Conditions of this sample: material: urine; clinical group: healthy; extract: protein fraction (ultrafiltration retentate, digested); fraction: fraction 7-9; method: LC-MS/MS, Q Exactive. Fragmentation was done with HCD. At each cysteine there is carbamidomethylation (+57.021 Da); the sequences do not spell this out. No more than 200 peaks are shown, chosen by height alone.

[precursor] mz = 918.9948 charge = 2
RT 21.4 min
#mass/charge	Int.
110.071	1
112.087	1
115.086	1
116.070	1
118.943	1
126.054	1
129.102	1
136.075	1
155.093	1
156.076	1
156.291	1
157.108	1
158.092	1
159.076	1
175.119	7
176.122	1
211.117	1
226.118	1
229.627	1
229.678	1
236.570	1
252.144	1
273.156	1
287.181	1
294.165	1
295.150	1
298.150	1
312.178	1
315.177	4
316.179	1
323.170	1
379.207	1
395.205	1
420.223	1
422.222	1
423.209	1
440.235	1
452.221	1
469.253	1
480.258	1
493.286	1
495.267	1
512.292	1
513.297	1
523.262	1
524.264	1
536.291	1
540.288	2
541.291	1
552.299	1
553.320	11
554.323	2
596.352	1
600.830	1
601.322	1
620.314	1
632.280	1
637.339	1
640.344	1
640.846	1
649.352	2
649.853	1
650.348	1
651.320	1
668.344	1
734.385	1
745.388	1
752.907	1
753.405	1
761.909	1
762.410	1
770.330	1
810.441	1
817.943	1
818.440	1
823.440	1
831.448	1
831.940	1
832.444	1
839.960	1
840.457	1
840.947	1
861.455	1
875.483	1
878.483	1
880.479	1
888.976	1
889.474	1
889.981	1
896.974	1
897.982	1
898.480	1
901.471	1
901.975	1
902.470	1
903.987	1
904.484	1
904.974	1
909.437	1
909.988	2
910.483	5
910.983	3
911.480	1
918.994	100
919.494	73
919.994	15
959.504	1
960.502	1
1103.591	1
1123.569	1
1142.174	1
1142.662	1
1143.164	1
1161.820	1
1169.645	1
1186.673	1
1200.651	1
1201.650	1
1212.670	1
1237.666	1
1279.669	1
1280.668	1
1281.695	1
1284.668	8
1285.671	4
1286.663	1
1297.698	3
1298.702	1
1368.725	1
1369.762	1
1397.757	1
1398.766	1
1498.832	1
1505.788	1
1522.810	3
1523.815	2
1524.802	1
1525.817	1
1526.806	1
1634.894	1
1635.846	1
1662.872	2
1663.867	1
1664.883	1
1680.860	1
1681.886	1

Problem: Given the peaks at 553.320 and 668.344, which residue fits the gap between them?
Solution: The residue matching the gap of 115.024 is aspartate (D), residue mass 115.027.

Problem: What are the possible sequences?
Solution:
#1 SARPGAPPPQPLDLQHR (confident, 99%)

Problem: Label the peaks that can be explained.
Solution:
175.119,y1
312.178,y2
440.235,y3
553.320,y4
668.344,y5
878.483,y7
1103.591,y9
552.299,y9²⁺
1200.651,y10
600.830,y10²⁺
1297.698,y11
649.352,y11²⁺
1368.725,y12
1522.810,y14
761.909,y14²⁺
839.960,y15²⁺
875.483,y16²⁺
159.076,b2
315.177,b3
469.253,b5
540.288,b6
637.339,b7
734.385,b8
831.448,b9
959.504,b10
480.258,b10²⁺
1169.645,b12
1284.668,b13
1397.757,b14
1525.817,b15
1662.872,b16
831.940,b16²⁺
157.108,y1-H2O
158.092,y1-NH3
294.165,y2-H2O
295.150,y2-NH3
422.222,y3-H2O
423.209,y3-NH3
536.291,y4-NH3
651.320,y5-NH3
861.455,y7-NH3
495.267,y8-NH3²⁺
1280.668,y11-NH3
640.344,y11-H2O²⁺
640.846,y11-NH3²⁺
1505.788,y14-NH3
752.907,y14-H2O²⁺
298.150,b3-NH3
395.205,b4-NH3
452.221,b5-NH3
523.262,b6-NH3
620.314,b7-NH3
287.181,a3
512.292,a6
1369.762,a14
909.988,precursor-H2O²⁺
910.483,precursor-NH3²⁺
918.994,precursor²⁺
226.118,internal PQ
323.170,internal PPQ
379.207,internal LQH
420.223,internal PPPQ
110.071,imm. H
112.087,imm. R-NH3
176.122,y1 isotope
316.179,b3 isotope
513.297,a6 isotope
524.264,b6-NH3 isotope
541.291,b6 isotope
554.323,y4 isotope
649.853,y11²⁺ isotope
753.405,y14-H2O²⁺ isotope
762.410,y14²⁺ isotope
832.444,b16²⁺ isotope
840.457,y15²⁺ isotope
910.983,precursor-NH3²⁺ isotope
911.480,precursor-NH3²⁺ 2nd isotope
919.494,precursor²⁺ isotope
919.994,precursor²⁺ 2nd isotope
960.502,b10 isotope
1201.650,y10 isotope
1285.671,b13 isotope
1286.663,b13 2nd isotope
1298.702,y11 isotope
1398.766,b14 isotope
1523.815,y14 isotope
1663.867,b16 isotope
1664.883,b16 2nd isotope